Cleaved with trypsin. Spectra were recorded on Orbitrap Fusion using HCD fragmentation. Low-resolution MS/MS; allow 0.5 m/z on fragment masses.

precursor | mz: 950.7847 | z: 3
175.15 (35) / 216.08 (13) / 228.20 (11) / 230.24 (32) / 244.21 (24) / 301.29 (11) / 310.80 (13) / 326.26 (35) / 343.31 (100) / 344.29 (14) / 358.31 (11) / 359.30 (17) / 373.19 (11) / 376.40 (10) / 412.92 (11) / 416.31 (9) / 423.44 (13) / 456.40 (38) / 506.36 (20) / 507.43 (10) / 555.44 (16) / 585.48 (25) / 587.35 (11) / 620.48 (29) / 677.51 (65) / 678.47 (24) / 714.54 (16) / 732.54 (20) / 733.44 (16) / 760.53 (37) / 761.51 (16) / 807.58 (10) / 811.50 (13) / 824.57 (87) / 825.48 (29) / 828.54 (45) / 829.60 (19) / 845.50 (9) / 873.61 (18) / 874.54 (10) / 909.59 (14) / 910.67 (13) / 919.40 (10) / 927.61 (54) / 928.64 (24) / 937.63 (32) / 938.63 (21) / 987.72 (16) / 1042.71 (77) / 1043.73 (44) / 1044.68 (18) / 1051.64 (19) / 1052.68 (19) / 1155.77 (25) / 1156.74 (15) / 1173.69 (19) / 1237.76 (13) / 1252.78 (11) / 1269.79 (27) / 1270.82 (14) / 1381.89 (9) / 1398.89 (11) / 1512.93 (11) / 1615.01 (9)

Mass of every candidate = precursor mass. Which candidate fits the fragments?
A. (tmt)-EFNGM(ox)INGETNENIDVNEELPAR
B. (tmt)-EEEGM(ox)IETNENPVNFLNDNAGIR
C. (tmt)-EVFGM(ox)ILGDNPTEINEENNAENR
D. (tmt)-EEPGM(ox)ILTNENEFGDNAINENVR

A, (tmt)-EFNGM(ox)INGETNENIDVNEELPAR. Matched ions (b and y): 22 for A, 3 for B, 3 for C and 5 for D.

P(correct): 99%
Fragment ions: 175.15 is y1 | 343.31 is y3 | 456.40 is y4 | 585.48 is y5 | 714.54 is y6 | 828.54 is y7 | 927.61 is y8 | 1042.71 is y9 | 1155.77 is y10 | 1269.79 is y11 | 1398.89 is y12 | 1512.93 is y13 | 359.30 is b1 | 506.36 is b2 | 620.48 is b3 | 310.80 is b3 2+ | 677.51 is b4 | 824.57 is b5 | 937.63 is b6 | 1051.64 is b7 | 1237.76 is b9 | 811.50 is y7-NH3 | 1252.78 is y11-NH3 | 807.58 is y14 2+ or b5-NH3 | 909.59 is y8-H2O or a6 | 678.47 is b4 13C | 825.48 is b5 13C | 829.60 is y7 13C | 928.64 is y8 13C | 938.63 is b6 13C | 1043.73 is y9 13C | 1156.74 is y10 13C | 1270.82 is y11 13C